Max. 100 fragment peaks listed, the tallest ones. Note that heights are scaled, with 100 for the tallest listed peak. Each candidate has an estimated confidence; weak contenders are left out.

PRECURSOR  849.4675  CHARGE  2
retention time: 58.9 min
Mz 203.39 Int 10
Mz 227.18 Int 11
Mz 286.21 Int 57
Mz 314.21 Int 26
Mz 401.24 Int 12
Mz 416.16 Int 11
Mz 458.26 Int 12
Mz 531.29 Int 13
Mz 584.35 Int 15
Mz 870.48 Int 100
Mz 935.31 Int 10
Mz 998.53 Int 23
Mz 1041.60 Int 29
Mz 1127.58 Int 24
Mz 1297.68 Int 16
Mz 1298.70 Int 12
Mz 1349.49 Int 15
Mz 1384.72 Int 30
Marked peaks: y8 870.48 | y9 998.53 | y10 1127.58 | y12 1297.68 | y13 1384.72 | b2 314.21 | b3 401.24 | b4 458.26 | a2 286.21
Putative IDs:
* K[Lactyl]LSGLEQPQGALQTR (0.40)
Neutral mass: 1696.920 Da

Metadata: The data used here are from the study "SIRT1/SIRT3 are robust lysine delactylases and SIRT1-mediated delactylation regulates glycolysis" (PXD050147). Taxonomy: Homo sapiens. The study asks whether the sirtuins SIRT1 and SIRT3 remove lysine lactylation (Kla) and which proteins they target. Proteins from wild-type, SIRT1 knockout and SIRT3 knockout HepG2 cells were digested, and lactylated or acetylated peptides were enriched with pan-specific antibodies and quantified. Sample conditions: strain: HepG2; material: cells; health: hepatoblastoma; genotype: wild type; extract: lysine lactylation peptide enrichment (pan anti-Kla). enzyme=trypsin. Instrument: Q Exactive HF (fragmentation by HCD).